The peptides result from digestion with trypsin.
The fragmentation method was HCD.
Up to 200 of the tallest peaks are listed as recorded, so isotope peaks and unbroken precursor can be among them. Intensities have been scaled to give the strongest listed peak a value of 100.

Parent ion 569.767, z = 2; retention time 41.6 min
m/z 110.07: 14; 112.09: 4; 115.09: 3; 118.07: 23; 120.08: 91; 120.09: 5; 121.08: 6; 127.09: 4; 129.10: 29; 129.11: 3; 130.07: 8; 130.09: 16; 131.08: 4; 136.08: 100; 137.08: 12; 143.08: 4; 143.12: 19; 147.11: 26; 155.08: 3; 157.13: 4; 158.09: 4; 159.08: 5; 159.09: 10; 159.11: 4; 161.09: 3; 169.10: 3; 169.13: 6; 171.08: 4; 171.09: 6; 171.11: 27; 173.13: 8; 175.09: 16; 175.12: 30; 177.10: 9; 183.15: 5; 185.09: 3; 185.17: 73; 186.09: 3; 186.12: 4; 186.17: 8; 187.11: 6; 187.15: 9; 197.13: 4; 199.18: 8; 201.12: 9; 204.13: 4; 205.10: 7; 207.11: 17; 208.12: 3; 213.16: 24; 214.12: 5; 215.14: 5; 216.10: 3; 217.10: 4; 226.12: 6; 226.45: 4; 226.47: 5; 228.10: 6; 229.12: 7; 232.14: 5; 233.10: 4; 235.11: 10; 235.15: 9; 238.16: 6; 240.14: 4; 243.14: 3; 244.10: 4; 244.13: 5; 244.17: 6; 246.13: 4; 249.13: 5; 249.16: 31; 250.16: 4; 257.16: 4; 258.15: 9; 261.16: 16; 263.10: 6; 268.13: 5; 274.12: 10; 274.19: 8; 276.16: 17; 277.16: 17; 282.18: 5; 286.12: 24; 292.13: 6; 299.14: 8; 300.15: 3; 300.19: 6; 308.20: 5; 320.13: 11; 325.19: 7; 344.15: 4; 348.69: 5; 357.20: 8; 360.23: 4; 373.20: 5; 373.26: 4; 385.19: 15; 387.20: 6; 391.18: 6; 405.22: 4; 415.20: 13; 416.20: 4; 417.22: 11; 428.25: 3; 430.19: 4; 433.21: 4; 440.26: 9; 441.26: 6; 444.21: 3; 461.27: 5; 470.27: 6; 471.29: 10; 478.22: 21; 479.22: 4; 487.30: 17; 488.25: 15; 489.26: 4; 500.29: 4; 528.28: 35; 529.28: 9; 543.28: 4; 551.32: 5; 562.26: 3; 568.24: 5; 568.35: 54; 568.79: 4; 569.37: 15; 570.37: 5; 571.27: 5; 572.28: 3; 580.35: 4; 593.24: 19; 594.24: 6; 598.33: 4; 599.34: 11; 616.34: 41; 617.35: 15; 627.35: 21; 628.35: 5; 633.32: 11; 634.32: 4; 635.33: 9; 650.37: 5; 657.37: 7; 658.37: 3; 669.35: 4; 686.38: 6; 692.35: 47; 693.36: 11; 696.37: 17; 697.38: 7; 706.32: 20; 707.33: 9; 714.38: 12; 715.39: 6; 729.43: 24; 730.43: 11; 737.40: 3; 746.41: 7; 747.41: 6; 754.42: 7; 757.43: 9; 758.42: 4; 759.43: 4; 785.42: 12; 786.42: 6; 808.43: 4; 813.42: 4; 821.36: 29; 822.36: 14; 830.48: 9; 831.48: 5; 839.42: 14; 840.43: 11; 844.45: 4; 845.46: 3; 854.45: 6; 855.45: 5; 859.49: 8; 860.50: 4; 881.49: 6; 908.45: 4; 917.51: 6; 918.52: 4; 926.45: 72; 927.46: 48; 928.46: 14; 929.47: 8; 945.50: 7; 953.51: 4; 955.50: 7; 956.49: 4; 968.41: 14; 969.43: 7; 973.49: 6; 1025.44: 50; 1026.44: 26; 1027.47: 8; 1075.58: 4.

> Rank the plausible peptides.
IGFDLDSDEK [0.99]

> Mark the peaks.
immonium F (120.08); immonium F isotope (121.08); y1-H2O (129.10); y1-NH3 (130.09); a2 (143.12); y1 (147.11); b2 (171.11); y2-H2O (258.15); y2 (276.16); int GFD (320.13); int DLD (344.15); y3 (391.18); a4 (405.22); b4-H2O (415.20); b4-H2O isotope (416.20); b4 (433.21); y4 (478.22); y4 isotope (479.22); b5-H2O (528.28); b5-H2O isotope (529.28); y5 (593.24); y5 isotope (594.24); y6 (706.32); y7 (821.36); y7 isotope (822.36); y8 (968.41); y9 (1025.44); y9 isotope (1026.44)

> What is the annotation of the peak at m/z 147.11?
m/z 147.11 corresponds to y1, i.e. the last residue (K), charge 1+.

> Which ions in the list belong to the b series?
b2 and b4.